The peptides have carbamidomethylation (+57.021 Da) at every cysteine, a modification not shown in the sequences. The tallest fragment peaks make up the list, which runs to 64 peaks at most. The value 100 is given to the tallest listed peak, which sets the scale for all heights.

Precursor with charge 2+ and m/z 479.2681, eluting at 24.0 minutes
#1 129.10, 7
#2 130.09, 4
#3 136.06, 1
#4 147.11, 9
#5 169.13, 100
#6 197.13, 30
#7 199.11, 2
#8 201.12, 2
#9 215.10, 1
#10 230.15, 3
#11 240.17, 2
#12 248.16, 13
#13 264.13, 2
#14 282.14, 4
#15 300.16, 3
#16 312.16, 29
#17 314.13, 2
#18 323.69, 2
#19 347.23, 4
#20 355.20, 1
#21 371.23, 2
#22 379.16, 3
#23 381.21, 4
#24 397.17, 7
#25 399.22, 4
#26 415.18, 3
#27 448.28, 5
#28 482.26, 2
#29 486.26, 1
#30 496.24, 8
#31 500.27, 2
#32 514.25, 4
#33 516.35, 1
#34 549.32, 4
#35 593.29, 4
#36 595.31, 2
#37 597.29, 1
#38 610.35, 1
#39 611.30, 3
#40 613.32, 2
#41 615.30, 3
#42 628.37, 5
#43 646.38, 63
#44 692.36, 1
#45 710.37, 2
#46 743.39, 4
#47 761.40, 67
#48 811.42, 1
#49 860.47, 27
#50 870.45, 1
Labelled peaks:
- y_1 +K, 147.11
- y_2 +T, 248.16
- y_3 +V, 347.23
- y_4 +T, 448.28
- y_5 +T, 549.32
- y_6 +P, 646.38
- y_6++, 323.69
- y_7 +D, 761.40
- y_8 +V, 860.47
- b_2 +PV, 197.13
- b_3 +D, 312.16
- b_6 +PTT, 611.30
- b_7 +V, 710.37
- b_8 +T, 811.42
- y_1-H2O, 129.10
- y_1-NH3, 130.09
- y_2-H2O, 230.15
- y_6-H2O, 628.37
- y_7-H2O, 743.39
- b_6-H2O, 593.29
- b_7-H2O, 692.36
- a_2, 169.13
- internal PT, 199.11
- internal TV, 201.12
- internal VD, 215.10
- internal PTT-H2O, 282.14
- internal PTT, 300.16
- internal DPT, 314.13
- internal PTTV, 399.22
- internal DPTT, 415.18
- internal PTTVT, 500.27
Proposed peptide: PVDPTTVTK (99%)
Modifications: none
Theoretical neutral mass: 956.5179 Da
Precursor mass error: +3.9 ppm
Backbone bonds with an ion: 8 of 8
Neutral mass: 956.522 Da
Order not shown by the fragments: none

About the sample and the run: Sample species: Homo sapiens. Sample details: strain: SH-SY5Y; material: cells; genotype: tetracycline-inducible TrkA expression, induced; treatment: NGF, unstimulated control (SILAC mix); method: Q Exactive, triple SILAC labelling; extract: phosphopeptides, SCX fractionation and TiO2 enrichment; silac time points: 0, 10, 45 min; fraction: SCX S01. The experiment used HCD for fragmentation.